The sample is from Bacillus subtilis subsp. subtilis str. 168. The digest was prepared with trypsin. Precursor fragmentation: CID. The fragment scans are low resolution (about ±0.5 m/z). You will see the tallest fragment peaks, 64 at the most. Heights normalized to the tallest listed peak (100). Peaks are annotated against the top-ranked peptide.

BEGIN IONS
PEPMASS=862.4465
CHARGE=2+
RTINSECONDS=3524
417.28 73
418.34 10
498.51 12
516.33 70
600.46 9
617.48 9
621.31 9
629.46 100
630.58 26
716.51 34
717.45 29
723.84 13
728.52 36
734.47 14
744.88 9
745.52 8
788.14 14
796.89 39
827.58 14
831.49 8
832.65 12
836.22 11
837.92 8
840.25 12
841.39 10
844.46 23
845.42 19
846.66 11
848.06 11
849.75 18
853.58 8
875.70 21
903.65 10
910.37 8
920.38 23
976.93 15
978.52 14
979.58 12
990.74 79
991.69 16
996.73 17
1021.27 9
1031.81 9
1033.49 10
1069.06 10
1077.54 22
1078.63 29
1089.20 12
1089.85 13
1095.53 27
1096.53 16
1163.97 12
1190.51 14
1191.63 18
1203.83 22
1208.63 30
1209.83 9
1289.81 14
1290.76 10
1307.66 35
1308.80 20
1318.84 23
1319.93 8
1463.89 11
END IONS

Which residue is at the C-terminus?
Leucine or isoleucine, L/I.

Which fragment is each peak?
417.28 -> y3 +REL, 516.33 -> y4 +V, 629.46 -> y5 +I, 728.52 -> y6 +V, 875.70 -> y7 +F, 990.74 -> y8 +D, 1203.83 -> y10 +NV, 1318.84 -> y11 +D, 716.51 -> y12^2 +I, 734.47 -> b6, 1095.53 -> b9 +DFV, 1208.63 -> b10 +I, 1307.66 -> b11 +V, 1463.89 -> b12 +R, 796.89 -> b13^2 +E, 831.49 -> b7-H2O, 978.52 -> b8-H2O, 1077.54 -> b9-H2O, 1078.63 -> b9-NH3, 1191.63 -> b10-NH3, 853.58 -> precursor-H2O^2, 418.34 -> y3+i, 630.58 -> y5+i, 991.69 -> y8+i, 1096.53 -> b9+i, 1209.83 -> b10+i, 1308.80 -> b11+i, 1319.93 -> y11+i

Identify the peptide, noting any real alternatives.
- EYIDNVDFVIVREL [confident, 99%]

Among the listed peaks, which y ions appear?
y3, y4, y5, y6, y7, y8, y10, y11 and y12.

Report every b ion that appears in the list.
b6, b9, b10, b11, b12 and b13.

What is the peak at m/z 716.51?
m/z 716.51 is due to y12^2, that is, the last 12 residues (IDNVDFVIVREL), charge 2+.